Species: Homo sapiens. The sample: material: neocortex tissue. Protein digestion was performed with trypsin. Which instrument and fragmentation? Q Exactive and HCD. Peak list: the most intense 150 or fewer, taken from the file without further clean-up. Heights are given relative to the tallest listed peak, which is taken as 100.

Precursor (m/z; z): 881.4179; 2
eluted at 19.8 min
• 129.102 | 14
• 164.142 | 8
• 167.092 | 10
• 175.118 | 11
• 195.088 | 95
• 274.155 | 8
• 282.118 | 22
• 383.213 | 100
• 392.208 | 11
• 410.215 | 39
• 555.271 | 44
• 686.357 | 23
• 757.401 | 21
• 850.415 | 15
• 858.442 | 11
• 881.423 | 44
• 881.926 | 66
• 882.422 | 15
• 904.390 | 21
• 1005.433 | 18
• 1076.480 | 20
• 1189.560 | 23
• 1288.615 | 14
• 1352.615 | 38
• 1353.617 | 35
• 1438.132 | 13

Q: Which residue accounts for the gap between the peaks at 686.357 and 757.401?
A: The spacing comes out at 71.044. That corresponds to alanine (A), residue mass 71.037.

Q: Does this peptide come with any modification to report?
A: Yes: oxidation on M12.

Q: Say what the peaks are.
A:
- 383.21: y3
- 195.09: b2
- 881.93: p++ M+1
- 881.42: p++
- 555.27: b5-H2O
- 410.22: b4
- 1352.62: y12
- 1353.62: y12 M+1
- 1189.56: y11
- 686.36: b6
- 282.12: b3
- 904.39: y8
- 757.40: b7
- 1076.48: y10
- 1005.43: y9
- 882.42: p++ M+2
- 1288.62: y12-CH4SO
- 392.21: b4-H2O
- 858.44: b8
- 175.12: y1
- 167.09: a2

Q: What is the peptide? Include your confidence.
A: HGSKYLATASTM[+15.9949]DHAR
Match probability: 99%

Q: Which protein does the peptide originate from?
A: Myelin basic protein (MBP, P02686), residues 144 to 159.

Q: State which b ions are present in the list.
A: b2, b3, b4, b6, b7 and b8.